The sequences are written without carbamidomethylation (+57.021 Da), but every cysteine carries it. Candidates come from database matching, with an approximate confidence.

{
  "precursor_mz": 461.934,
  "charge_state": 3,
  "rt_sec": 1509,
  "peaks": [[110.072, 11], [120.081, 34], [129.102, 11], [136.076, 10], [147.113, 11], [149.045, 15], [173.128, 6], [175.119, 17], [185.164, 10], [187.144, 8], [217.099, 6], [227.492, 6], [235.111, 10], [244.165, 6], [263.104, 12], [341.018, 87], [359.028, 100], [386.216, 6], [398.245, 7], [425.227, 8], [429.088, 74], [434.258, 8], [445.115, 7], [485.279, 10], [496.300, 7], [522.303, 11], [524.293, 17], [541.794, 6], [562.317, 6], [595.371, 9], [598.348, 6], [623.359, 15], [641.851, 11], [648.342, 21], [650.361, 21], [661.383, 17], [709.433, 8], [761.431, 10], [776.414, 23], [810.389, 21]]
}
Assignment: RNPGVVIYVNPR, probability 99%
Modified residues: none
Theoretical neutral mass: 1382.7783 Da
Explained intensity: 19%
Backbone bonds with an ion: 7 of 11
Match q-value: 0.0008
Protein: Large ribosomal subunit protein mL43 (MRPL43, Q95KE5)
Location: 57-68
Organism: Bos taurus
Residues the ladder does not order: R1-G4, N10-P11
Ion assignments:
- 175.119: y1
- 386.216: y3
- 485.279: y4
- 648.342: y5
- 761.431: y6
- 425.227: b4
- 524.293: b5
- 623.359: b6
- 496.300: a5
- 595.371: a6
- 136.076: Imm-Y

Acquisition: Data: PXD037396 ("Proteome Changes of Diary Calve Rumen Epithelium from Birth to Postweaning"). The sample comes from Bos taurus. Sample details: strain: Holstein; material: rumen epithelium. The proteins were cleaved with trypsin. The fragmentation method was HCD, and the measurements were made on Q Exactive HF.